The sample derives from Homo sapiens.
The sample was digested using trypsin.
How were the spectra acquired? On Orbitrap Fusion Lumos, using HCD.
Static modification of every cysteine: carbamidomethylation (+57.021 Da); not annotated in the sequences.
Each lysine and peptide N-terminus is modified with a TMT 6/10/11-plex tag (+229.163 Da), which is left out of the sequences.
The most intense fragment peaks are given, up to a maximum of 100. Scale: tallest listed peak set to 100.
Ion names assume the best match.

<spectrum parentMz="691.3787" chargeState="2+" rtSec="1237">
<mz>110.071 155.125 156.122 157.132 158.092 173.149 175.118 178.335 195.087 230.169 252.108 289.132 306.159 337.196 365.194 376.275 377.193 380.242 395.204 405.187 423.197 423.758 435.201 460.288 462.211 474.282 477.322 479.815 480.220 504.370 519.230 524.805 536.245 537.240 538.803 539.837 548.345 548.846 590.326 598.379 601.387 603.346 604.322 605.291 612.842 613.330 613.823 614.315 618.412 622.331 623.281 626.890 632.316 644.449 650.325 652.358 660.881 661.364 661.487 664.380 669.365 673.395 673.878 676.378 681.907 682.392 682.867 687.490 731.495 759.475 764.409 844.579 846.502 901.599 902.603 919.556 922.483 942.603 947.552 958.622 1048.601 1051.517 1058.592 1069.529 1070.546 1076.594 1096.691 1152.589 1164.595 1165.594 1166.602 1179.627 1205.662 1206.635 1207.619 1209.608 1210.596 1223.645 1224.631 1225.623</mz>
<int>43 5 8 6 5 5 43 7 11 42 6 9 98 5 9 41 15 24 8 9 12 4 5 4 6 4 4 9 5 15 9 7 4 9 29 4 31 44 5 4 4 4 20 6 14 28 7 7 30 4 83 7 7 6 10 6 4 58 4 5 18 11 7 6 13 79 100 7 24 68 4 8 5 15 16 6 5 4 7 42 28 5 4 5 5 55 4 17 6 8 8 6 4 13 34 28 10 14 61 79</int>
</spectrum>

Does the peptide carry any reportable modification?
Nope.

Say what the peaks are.
y1 +R at 175.118; y2 +M at 306.159; y3 +E at 435.201; y4 +T at 536.245; y5 +S at 623.281; b2 +GK at 644.449; b3 +D at 759.475; b4 +S at 846.502; b4²⁺ at 423.758; b5 +T at 947.552; b5²⁺ at 474.282; b6 +E at 1076.594; b6²⁺ at 538.803; b7²⁺ +M at 604.322; y1-NH3 at 158.092; y2-NH3 at 289.132; b6-H2O at 1058.592; a5 at 919.556; a6 at 1048.601; precursor-NH3²⁺ at 682.867; cleaved tag at 230.169

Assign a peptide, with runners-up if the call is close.
GKDSTEMR
ID confidence: 99%

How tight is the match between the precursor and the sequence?
Theoretical m/z 691.3791; mass error -0.6 ppm.

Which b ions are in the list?
b2, b3, b4, b5, b6 and b7.